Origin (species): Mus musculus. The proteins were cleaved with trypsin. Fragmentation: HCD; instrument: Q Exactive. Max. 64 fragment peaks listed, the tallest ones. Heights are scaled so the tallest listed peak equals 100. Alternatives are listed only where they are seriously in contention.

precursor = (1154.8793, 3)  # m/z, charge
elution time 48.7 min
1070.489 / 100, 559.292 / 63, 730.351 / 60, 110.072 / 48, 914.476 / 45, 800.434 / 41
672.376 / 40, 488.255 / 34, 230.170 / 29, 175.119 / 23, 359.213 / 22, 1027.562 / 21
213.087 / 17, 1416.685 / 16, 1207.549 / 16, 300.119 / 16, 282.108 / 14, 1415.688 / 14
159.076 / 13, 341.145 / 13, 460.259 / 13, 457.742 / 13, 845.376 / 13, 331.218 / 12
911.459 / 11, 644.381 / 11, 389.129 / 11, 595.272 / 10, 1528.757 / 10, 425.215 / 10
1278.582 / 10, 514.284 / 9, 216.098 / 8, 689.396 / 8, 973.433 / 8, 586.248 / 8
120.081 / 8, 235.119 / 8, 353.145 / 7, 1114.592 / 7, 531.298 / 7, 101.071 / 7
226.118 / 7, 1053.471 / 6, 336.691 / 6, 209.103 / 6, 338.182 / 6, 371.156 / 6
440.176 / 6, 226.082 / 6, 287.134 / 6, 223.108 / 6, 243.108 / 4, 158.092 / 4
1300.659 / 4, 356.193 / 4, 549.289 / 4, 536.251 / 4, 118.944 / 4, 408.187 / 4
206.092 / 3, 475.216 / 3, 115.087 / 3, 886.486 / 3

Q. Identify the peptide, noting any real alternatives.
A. [+229.1629]-EEALQNISADDLPDSASQAAHPQDSAFSYR (99%)

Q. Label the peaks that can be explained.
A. [(101.071, "imm. Q"), (110.072, "imm. H"), (120.081, "imm. F"), (158.092, "y1-NH3"), (159.076, "SA internal"), (175.119, "y1"), (209.103, "AH internal"), (213.087, "PD internal"), (216.098, "SQ internal"), (226.118, "PQ internal"), (230.170, "cleaved tag"), (235.119, "HP internal"), (243.108, "QN internal"), (282.108, "PDS-H2O internal"), (287.134, "ASQ internal"), (300.119, "PDS internal"), (331.218, "a1"), (338.182, "y2"), (341.145, "PQD internal"), (356.193, "LQN internal"), (359.213, "b1"), (371.156, "PDSA internal"), (389.129, "SADD internal"), (408.187, "y3-NH3"), (425.215, "y3"), (460.259, "a2"), (488.255, "b2"), (531.298, "a3"), (559.292, "b3"), (586.248, "PDSASQ internal"), (595.272, "y10-H2O^2"), (644.381, "a4"), (672.376, "b4"), (730.351, "y6"), (800.434, "b5"), (845.376, "y7"), (886.486, "a6"), (914.476, "b6"), (973.433, "y8"), (1027.562, "b7"), (1053.471, "y9-NH3"), (1070.489, "y9"), (1114.592, "b8"), (1207.549, "y10"), (1278.582, "y11"), (1300.659, "b10"), (1415.688, "b11"), (1416.685, "b11 13C"), (1528.757, "b12")]

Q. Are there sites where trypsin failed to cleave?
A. No missed cleavages.

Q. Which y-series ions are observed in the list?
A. y1, y2, y3, y6, y7, y8, y9, y10 and y11.

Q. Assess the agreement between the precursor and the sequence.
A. -0.4 ppm, based on a calculated m/z of 1154.8798.